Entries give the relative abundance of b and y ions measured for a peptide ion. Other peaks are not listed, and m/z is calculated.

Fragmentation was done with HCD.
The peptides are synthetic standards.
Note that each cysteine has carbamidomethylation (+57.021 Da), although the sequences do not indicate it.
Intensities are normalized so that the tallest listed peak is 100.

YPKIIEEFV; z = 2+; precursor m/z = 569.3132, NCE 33
[118.086,41] y1
[261.123,5] b2
[265.155,57] y2
[372.718,4] b6++
[389.218,12] b3
[437.239,13] b7++
[502.302,20] b4
[615.386,15] b5
[744.429,28] b6
[873.472,100] b7
[877.503,3] y7
[974.556,9] y8
[1020.540,17] b8

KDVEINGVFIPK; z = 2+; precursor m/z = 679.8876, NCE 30
[147.113,30] y1
[244.129,8] b2
[244.166,100] y2
[343.198,6] b3
[357.250,6] y3
[472.240,4] b4
[504.318,4] y4
[585.324,7] b5
[660.408,3] y6
[756.389,5] b7
[774.451,9] y7
[855.457,15] b8
[887.535,9] y8
[1002.525,27] b9
[1016.578,9] y9
[1115.609,40] b10
[1230.673,10] y11

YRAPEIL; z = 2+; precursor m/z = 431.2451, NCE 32
[132.102,23] y1
[245.186,6] y2
[309.156,2] b5++
[320.172,5] b2
[391.209,10] b3
[617.304,100] b5
[730.388,15] b6

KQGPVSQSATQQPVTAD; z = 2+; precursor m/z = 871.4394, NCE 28
[205.082,2] y2
[257.161,3] b2
[306.130,21] y3
[314.182,2] b3
[405.198,2] y4
[492.759,1] b10++
[502.251,100] y5
[510.303,14] b5
[556.788,6] b11++
[597.336,6] b6
[620.818,32] b12++
[630.309,11] y6
[669.344,15] b13++
[718.878,18] b14++
[725.394,10] b7
[758.368,2] y7
[769.402,18] b15++
[804.921,10] b16++
[812.426,6] b8
[859.416,3] y8
[883.463,12] b9
[984.511,15] b10
[1112.569,20] b11
[1240.628,60] b12
[1436.749,5] b14

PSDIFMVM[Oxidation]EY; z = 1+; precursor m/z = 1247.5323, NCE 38
[182.081,1] y1
[185.092,9] b2
[300.119,100] b3
[413.203,29] b4
[458.159,3] y3
[560.271,20] b5
[691.312,4] b6

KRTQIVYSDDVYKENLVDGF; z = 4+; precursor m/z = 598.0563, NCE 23
[166.086,100] y1
[223.108,57] y2
[338.135,37] y3
[363.735,11] b6++
[437.203,4] y4
[445.266,9] b7++
[488.782,4] b8++
[546.296,15] b9++
[550.287,4] y5
[575.965,2] b14+++
[592.303,11] y10++
[603.809,48] b10++
[613.979,24] b15+++
[651.674,52] b16+++
[653.344,30] b11++
[684.697,17] b17+++
[723.039,52] b18+++
[726.462,4] b6
[734.875,22] b12++
[742.046,26] b19+++
[798.923,4] b13++
[863.444,7] b14++
[920.465,15] b15++
[921.468,9] y8
[977.007,46] b16++

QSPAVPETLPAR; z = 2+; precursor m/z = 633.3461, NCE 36
[175.119,4] y1
[216.098,5] b2
[343.209,6] y3
[384.188,2] b4
[392.222,7] y7++
[456.293,2] y4
[483.256,1] b5
[557.341,10] y5
[686.383,4] y6
[783.436,100] y7
[882.504,7] y8
[953.541,5] y9
[1050.594,30] y10

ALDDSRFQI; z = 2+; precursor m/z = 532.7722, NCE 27
[132.102,5] y1
[185.128,29] b2
[260.160,1] y2
[300.155,6] b3
[415.182,1] b4
[467.225,2] b8++
[497.254,3] y8++
[563.330,2] y4
[650.362,19] y5
[658.315,4] b6
[765.389,20] y6
[805.384,4] b7
[880.416,100] y7
[933.442,8] b8
[993.500,3] y8

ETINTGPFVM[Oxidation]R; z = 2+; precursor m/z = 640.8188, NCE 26
[175.119,7] y1
[231.098,21] b2
[322.154,21] y2
[333.176,3] y5++
[344.182,6] b3
[412.210,6] y7++
[421.223,10] y3
[458.225,7] b4
[469.232,7] y8++
[525.774,10] y9++
[559.272,10] b5
[568.291,5] y4
[576.298,2] y10++
[616.294,3] b6
[665.344,54] y5
[722.365,100] y6
[823.413,54] y7
[937.456,72] y8
[1050.540,14] y9

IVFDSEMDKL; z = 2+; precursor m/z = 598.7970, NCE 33
[132.102,3] y1
[213.160,45] b2
[260.197,21] y2
[375.224,15] y3
[506.264,17] y4
[635.307,6] y5
[722.339,34] y6
[837.366,25] y7
[984.434,100] y8
[1065.492,2] b9
[1083.503,20] y9

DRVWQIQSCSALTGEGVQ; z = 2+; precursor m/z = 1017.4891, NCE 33
[147.076,100] y1
[246.145,20] y2
[272.135,5] b2
[303.166,10] y3
[371.204,7] b3
[432.209,4] y4
[489.230,9] y5
[557.283,22] b4
[590.278,13] y6
[666.312,6] b11++
[685.342,29] b5
[703.362,5] y7
[722.854,3] b12++
[773.378,9] b13++
[798.426,33] b6
[801.888,3] b14++
[894.920,3] b16++
[926.484,36] b7
[1013.516,9] b8
[1173.547,5] b9
[1260.579,6] b10
[1331.616,17] b11
[1444.700,14] b12
[1545.748,4] b13

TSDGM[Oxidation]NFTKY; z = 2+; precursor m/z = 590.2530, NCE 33
[182.081,53] y1
[189.087,88] b2
[304.114,14] b3
[310.176,100] y2
[361.135,5] b4
[410.189,3] y6++
[411.224,49] y3
[438.700,3] y7++
[496.213,3] y8++
[508.171,6] b5
[539.729,4] y9++
[558.292,22] y4
[622.214,10] b6
[672.335,35] y5
[769.282,14] b7
[819.371,13] y6
[870.330,4] b8
[876.392,69] y7
[991.419,98] y8
[1078.451,38] y9